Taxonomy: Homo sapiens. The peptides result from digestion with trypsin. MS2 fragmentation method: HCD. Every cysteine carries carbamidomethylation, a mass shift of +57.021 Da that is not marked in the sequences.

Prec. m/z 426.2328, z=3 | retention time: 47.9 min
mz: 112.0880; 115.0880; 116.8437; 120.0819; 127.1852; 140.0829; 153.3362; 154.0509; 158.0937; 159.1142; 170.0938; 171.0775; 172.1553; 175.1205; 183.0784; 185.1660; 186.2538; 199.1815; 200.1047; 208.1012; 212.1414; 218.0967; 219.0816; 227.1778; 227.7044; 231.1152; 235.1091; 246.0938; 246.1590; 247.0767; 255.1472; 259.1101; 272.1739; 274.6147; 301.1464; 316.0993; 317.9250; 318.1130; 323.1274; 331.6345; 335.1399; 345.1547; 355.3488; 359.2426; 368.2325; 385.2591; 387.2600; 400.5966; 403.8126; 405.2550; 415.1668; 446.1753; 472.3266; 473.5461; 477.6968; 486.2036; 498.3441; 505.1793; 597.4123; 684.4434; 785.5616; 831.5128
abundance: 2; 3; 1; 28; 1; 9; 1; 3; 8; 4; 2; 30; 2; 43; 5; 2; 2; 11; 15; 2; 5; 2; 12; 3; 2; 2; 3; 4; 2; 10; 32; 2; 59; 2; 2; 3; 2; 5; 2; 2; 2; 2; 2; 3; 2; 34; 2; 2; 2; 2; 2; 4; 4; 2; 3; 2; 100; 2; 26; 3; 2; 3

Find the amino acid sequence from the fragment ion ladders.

Precursor record: m/z 426.2328 | charge 3+ | neutral mass 1275.677 Da.

y series (read from the C-terminus; start 19.018, water plus a proton):
y1 175.1205: +156.1027 = R
y2 272.1739: +97.0534 = P
y3 385.2591: +113.0852 = L/I
y4 498.3441: +113.0850 = L/I
y5 597.4123: +99.0682 = V
y6 684.4434: +87.0311 = S
y7 831.5128: +147.0694 = F
The last y ion falls 445.17 short of MH+, which corresponds to an unresolved gap

b ions, from the N-terminus, starting at a proton (1.007):
b2 247.0767: +246.0694 = maybe D + M; order not shown
b3 318.1130: +71.0363 = A
b4 446.1753: +128.0623 = Q

These steps get as far as [246.0694]AQFSVLLPR, leaving the gaps open. I and L are not distinguished.

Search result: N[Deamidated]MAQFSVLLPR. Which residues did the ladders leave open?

- N[Deamidated]M: calculated 246.067, observed 246.0694
Calculated mass 1275.665 Da; observed 1275.677 Da.

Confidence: near certain, 98%
Peak identities:
- 175.1205: y1
- 272.1739: y2
- 385.2591: y3
- 498.3441: y4
- 597.4123: y5
- 684.4434: y6
- 831.5128: y7
- 247.0767: b2
- 318.1130: b3
- 446.1753: b4
- 158.0937: y1-NH3
- 255.1472: y2-NH3
- 368.2325: y3-NH3
- 219.0816: a2
- 199.1815: LL-CO internal
- 200.1047: AQ internal
- 227.1778: LL internal
- 235.1091: FS internal
- 112.0880: imm(R-NH3)
- 120.0819: imm(F)